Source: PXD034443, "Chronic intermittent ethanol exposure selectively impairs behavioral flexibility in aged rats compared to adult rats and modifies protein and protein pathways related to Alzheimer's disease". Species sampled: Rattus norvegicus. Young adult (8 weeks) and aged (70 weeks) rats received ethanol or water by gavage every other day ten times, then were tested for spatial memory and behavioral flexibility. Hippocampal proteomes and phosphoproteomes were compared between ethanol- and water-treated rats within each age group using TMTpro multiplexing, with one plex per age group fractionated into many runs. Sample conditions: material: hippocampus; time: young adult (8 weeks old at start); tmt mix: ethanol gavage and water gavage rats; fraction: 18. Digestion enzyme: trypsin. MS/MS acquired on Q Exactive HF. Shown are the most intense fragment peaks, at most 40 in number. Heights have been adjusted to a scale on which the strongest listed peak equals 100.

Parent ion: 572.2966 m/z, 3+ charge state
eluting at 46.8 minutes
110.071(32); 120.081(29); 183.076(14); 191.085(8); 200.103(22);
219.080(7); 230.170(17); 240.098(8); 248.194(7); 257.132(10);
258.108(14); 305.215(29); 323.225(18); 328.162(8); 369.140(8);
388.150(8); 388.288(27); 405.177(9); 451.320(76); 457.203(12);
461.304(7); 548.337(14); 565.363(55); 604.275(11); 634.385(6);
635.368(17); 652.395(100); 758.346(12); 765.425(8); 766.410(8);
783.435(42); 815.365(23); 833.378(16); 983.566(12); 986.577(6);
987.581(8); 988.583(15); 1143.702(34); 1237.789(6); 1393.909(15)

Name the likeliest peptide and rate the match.
AQQEFATGVMSNK[+304.2071]
Posterior probability: 0.99
Alternatives: none close

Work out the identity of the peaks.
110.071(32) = ?; 120.081(29) = immonium F; 183.076(14) = b2-NH3; 191.085(8) = internal MS-CO; 200.103(22) = b2;
219.080(7) = internal MS; 230.170(17) = ?; 240.098(8) = internal QE-H2O; 248.194(7) = ?; 257.132(10) = ?;
258.108(14) = internal QE; 305.215(29) = cleaved tag; 323.225(18) = ?; 328.162(8) = b3; 369.140(8) = ?;
388.150(8) = ?; 388.288(27) = ?; 405.177(9) = internal QEF; 451.320(76) = y1; 457.203(12) = b4;
461.304(7) = ?; 548.337(14) = y2-NH3; 565.363(55) = y2; 604.275(11) = b5; 634.385(6) = y3-H2O;
635.368(17) = y3-NH3; 652.395(100) = y3; 758.346(12) = b7-H2O; 765.425(8) = y4-H2O; 766.410(8) = y4-NH3;
783.435(42) = y4; 815.365(23) = b8-H2O; 833.378(16) = b8; 983.566(12) = ?; 986.577(6) = ?;
987.581(8) = ?; 988.583(15) = ?; 1143.702(34) = ?; 1237.789(6) = ?; 1393.909(15) = ?

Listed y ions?
y1, y2, y3 and y4.

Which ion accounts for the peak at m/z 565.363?
Identity of m/z 565.363: y2 - the last 2 residues (NK), charge 1+.